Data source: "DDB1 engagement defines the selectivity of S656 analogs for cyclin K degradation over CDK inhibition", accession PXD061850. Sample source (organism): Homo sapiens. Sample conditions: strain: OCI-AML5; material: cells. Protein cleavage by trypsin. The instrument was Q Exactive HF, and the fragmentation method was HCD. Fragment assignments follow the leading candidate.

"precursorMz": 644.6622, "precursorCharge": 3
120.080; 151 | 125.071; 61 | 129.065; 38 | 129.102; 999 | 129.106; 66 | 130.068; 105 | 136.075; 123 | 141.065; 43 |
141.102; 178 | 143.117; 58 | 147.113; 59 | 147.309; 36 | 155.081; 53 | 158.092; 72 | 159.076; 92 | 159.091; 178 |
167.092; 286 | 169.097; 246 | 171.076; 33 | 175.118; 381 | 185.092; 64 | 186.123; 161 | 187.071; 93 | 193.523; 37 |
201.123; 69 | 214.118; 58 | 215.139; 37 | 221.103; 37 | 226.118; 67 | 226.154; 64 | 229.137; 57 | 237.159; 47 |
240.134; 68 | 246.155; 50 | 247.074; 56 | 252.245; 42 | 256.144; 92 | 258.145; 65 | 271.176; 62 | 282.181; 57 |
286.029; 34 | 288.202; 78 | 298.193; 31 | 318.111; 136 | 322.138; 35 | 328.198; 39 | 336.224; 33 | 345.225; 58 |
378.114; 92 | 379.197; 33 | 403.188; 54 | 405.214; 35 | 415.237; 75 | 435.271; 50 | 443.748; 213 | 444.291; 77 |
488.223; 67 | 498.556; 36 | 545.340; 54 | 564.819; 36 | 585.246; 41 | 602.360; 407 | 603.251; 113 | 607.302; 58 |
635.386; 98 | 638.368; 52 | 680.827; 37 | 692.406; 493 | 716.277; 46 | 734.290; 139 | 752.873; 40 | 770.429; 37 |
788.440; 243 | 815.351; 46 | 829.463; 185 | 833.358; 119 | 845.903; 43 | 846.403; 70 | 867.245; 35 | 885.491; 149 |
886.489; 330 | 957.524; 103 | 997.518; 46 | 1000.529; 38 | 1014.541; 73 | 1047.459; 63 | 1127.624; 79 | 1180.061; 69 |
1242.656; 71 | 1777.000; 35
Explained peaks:
| m/z | ion |
|---|---|
| 175.12 | y1 +R |
| 288.20 | y2 +L |
| 435.27 | y3 +F |
| 635.39 | y5 +SL |
| 692.41 | y6 +G |
| 886.49 | y7 +H[Carbamidomethyl] |
| 443.75 | y7²⁺ |
| 1014.54 | y8 +Q |
| 1127.62 | y9 +L |
| 1242.66 | y10 +D |
| 752.87 | y12²⁺ +MM |
| 845.90 | y14²⁺ +GE |
| 158.09 | y1-NH3 |
| 271.18 | y2-NH3 |
| 997.52 | y8-NH3 |
| 282.18 | b3-NH3 |
| 141.10 | b3-H2O²⁺ |
| 240.13 | internal GSL-H2O |
| 258.15 | internal GSL |
| 318.11 | internal GEM |
| 378.11 | internal MMD |
| 405.21 | internal GSLF |
| 120.08 | immonium F |
| 846.40 | y14²⁺ 13C |
Proposed peptide: LKGEMMDLQH[Carbamidomethyl]GSLFLR
Match probability: 0.40
Neutral mass: 1930.965 Da